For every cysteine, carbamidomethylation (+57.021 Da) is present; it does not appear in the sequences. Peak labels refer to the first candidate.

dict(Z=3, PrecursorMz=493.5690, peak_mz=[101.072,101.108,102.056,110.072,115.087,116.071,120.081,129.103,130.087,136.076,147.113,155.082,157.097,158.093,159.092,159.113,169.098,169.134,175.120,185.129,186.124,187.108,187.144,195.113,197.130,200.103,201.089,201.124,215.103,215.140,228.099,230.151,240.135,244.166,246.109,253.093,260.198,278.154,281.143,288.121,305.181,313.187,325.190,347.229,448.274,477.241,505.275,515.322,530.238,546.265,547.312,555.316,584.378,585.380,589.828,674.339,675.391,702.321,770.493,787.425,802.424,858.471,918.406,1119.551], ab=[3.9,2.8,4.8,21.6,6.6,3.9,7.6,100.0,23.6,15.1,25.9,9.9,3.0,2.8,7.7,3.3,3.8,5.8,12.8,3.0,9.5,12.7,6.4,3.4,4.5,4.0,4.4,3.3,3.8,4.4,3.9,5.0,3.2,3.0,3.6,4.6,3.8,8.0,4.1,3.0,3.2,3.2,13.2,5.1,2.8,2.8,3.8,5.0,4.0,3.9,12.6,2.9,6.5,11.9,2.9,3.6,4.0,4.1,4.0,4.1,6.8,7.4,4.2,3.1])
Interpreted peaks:
147.113  y1
278.154  y2
530.238  y4
702.321  y6
918.406  y8
246.109  b3
129.103  y1-H2O
130.087  y1-NH3
228.099  b3-H2O
101.108  K immonium
102.056  E immonium
110.072  H immonium
What it could be:
* SGTLTTSETAHN(+0.98)MK [moderate]

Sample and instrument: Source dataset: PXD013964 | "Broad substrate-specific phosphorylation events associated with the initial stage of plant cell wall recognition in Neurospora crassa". The biological source of the sample is Neurospora crassa. Sample conditions: strain: FGSC 2489; genotype: wild type; medium: Vogel's salts, pre-grown on 2% sucrose; treatment: cellobiose; dose: 0.5%; time: 2 minute. Digest: trypsin. Which instrument? Q Exactive.